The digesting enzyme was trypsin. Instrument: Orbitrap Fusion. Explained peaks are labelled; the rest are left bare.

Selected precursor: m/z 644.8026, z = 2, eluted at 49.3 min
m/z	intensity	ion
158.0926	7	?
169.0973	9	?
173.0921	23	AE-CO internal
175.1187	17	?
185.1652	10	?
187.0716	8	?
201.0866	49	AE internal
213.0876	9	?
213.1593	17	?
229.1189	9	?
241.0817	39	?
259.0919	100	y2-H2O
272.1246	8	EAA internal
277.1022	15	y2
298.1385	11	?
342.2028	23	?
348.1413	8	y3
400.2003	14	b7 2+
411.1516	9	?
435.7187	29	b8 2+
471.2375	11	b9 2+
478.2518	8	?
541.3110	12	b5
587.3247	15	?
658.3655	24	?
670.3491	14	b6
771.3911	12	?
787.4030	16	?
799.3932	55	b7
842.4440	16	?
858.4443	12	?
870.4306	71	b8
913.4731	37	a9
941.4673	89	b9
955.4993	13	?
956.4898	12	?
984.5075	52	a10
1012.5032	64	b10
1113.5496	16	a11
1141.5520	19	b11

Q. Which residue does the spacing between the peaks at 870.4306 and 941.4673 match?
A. With a residue mass of 71.0371, alanine (A) matches the gap of 71.0367.

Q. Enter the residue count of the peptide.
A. The peptide is 12 residues long.

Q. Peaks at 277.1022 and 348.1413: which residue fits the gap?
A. The gap equals 71.0391 and corresponds to alanine (A), which has a residue mass of 71.0371.

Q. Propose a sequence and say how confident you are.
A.
1. ARLAEEEAAAEE - 99%

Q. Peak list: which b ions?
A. b5, b6, b7, b8, b9, b10 and b11.

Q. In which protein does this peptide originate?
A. Large ribosomal subunit protein bL17 (rplQ, Q5LW31, Ruegeria pomeroyi), residues 129 to 140.